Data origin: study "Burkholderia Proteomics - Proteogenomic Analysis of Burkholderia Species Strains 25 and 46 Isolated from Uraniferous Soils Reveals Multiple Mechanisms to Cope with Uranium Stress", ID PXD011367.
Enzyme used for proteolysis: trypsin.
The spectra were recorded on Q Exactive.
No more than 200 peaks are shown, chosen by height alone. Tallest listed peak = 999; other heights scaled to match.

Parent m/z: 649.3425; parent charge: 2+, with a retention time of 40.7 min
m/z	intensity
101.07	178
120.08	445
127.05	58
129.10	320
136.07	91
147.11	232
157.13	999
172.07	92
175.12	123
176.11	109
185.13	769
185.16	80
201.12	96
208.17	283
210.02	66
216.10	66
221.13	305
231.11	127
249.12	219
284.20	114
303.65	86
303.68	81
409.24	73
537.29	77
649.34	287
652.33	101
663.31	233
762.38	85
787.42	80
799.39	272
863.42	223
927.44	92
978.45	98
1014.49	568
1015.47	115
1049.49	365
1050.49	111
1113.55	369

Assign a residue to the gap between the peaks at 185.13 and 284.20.
For a gap of 99.07, the match is valine (V), with residue mass 99.07.

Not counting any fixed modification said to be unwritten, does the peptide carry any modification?
The answer is no.

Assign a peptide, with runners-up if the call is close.
AIVSQFDQYVK
Assignment confidence: almost certain

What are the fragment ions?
{"157.13": "a2", "185.13": "b2", "1014.49": "y8", "120.08": "imm(F)", "1113.55": "y9", "129.10": "y1-18", "649.34": "parent^2+", "799.39": "y6", "147.11": "y1", "101.07": "imm(Q)", "284.20": "b3", "652.33": "y5", "927.44": "y7", "136.07": "imm(Y)", "537.29": "y4", "409.24": "y3", "216.10": "int. SQ"}

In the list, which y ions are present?
y1, y3, y4, y5, y6, y7, y8 and y9.